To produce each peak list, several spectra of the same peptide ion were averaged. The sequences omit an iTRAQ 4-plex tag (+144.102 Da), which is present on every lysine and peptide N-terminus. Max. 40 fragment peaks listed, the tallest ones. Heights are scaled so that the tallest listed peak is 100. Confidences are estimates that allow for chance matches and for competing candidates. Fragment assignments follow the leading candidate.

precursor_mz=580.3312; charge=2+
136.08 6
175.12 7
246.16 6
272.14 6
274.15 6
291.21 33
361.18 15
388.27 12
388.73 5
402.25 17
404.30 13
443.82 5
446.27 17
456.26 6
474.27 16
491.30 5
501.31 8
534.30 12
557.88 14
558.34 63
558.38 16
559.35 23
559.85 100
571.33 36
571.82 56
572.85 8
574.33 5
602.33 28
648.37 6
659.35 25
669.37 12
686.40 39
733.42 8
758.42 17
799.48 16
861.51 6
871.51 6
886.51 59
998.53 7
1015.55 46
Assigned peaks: {"y1 +R": 175.12, "y3 +LN": 402.25, "y4 +V": 501.31, "y5 +G": 558.34, "y6 +Q": 686.40, "y7 +L": 799.48, "y8 +S": 886.51, "b1 +E": 274.15, "b2 +S": 361.18, "b3 +L": 474.27, "b4 +Q": 602.33, "b5 +G": 659.35, "b6 +V": 758.42, "b7 +L": 871.51, "y2-NH3": 272.14, "y6-NH3": 669.37, "b3-H2O": 456.26, "a1": 246.16, "a3": 446.27, "a4": 574.33, "parent-H2O++": 571.33, "parent-NH3++": 571.82, "y5 iso1": 559.35}
Proposed sequence: ESLQGVLNR
ID confidence: high
PTMs: only the fixed ones; Cleavages seen: 8 of 8; Stretches of unproven order: none

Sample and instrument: organism=Plasmodium falciparum. Fragmentation by HCD.